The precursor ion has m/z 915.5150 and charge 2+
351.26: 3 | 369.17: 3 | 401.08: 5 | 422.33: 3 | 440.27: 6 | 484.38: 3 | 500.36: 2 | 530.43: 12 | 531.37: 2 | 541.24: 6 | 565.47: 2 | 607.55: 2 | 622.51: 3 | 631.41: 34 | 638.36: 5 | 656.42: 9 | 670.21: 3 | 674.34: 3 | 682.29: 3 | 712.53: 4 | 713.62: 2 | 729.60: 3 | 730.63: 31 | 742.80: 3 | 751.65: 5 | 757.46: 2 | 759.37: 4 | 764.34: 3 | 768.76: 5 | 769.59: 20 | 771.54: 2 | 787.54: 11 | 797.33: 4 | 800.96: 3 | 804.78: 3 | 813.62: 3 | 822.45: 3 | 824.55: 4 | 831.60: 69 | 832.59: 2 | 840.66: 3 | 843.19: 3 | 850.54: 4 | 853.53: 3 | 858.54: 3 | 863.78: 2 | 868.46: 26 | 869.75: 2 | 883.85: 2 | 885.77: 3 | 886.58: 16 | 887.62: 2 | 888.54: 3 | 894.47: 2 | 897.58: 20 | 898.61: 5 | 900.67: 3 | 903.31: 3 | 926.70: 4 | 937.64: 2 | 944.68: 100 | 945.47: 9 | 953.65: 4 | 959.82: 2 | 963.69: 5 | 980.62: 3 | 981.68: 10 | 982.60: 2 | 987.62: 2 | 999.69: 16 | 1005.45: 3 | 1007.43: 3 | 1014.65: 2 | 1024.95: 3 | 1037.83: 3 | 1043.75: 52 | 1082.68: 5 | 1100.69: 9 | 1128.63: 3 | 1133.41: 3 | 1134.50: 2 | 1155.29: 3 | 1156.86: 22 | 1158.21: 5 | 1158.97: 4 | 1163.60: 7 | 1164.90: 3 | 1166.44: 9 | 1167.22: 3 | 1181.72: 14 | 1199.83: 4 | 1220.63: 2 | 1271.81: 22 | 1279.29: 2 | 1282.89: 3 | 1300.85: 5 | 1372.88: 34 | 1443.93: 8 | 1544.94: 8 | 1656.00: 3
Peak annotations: {"y4": 530.43, "y5 +T": 631.41, "y6 +V": 730.63, "y7 +T": 831.60, "y8 +L": 944.68, "y9 +V": 1043.75, "y10 +L": 1156.86, "y11 +D": 1271.81, "y12 +T": 1372.88, "y13 +A": 1443.93, "y14 +T": 1544.94, "b7": 674.34, "b8 +L": 787.54, "b9 +V": 886.58, "b10 +L": 999.69, "b11 +T": 1100.69, "b12 +V": 1199.83, "b13 +T": 1300.85, "b16 +ELL": 1656.00, "y6-H2O": 712.53, "y8-H2O": 926.70, "b5-H2O": 440.27, "b7-H2O": 656.42, "b8-H2O": 769.59, "b9-H2O": 868.46, "b10-H2O": 981.68, "b11-H2O": 1082.68, "b12-H2O": 1181.72, "a9": 858.54, "y7 isotope": 832.59, "b9 isotope": 887.62, "b10-H2O isotope": 982.60}
Best hit: EGVTATDLVLTVTELLR
P(correct): 0.99
Modifications: none
Chemical formula: C80H140N20O28
Monoisotopic mass: 1829.0146 Da
Share of listed intensity explained: 70%
Backbone bonds with an ion: 12 of 16
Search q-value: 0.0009
Neutral mass: 1829.015 Da
Order taken from the database: E1-V3, E14-L16

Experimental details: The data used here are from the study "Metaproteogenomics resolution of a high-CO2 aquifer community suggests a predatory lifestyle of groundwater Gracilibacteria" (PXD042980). Experimental condition: organism: groundwater microbial community; material: filtered groundwater biomass; setting: high-CO2 cold-water geyser groundwater; extract: SDS protein extract, in-gel tryptic digest. Digestion enzyme: trypsin. Mass spectrometer: LTQ Orbitrap Elite. Fragmentation method: CID. Fragment tolerance: 0.5 m/z.